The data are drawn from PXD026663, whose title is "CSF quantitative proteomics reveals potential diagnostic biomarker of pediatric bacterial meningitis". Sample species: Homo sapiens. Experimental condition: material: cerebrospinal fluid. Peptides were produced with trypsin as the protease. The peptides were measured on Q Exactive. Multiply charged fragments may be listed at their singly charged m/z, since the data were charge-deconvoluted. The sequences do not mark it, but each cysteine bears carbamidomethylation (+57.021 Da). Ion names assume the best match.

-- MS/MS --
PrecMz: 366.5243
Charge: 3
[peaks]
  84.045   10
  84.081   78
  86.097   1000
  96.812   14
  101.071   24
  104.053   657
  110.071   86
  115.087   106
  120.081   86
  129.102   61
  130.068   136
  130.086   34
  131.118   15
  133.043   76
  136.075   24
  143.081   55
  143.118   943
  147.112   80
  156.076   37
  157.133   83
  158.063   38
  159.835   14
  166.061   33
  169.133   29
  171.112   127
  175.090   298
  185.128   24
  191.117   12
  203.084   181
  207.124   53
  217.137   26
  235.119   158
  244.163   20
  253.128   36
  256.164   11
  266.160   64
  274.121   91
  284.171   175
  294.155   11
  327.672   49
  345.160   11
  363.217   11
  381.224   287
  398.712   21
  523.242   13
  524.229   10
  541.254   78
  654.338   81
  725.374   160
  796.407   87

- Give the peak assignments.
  {"y1 +K": 147.11, "y2 +H": 284.17, "y3 +P": 381.22, "y3++": 191.12, "y4 +C": 541.25, "y5 +L": 654.34, "y5++": 327.67, "y6 +A": 725.37, "y7 +A": 796.41, "y7++": 398.71, "b2 +GL": 171.11, "y1-H2O": 129.10, "y1-NH3": 130.09, "y2-H2O": 266.16, "y4-H2O": 523.24, "y4-NH3": 524.23, "a2": 143.12, "internal AA-CO": 115.09, "internal AA": 143.08, "internal AL-CO": 157.13, "internal MA-CO": 175.09, "internal AL": 185.13, "internal MA": 203.08, "internal PH-CO": 207.12, "internal PH": 235.12, "internal AAL": 256.16, "internal LC": 274.12, "internal ALC": 345.16, "K-NH3 immonium": 84.08, "L/I immonium": 86.10, "M immonium": 104.05, "H immonium": 110.07, "C(cam) immonium": 133.04}

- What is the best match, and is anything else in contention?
  GLMAALCPHK (0.99)

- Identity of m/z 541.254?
  The annotation at m/z 541.254 is y4, which stands for the last 4 residues (CPHK), charge 1+.

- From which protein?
  Monocyte differentiation antigen CD14 (CD14, P08571), residues 211 to 220.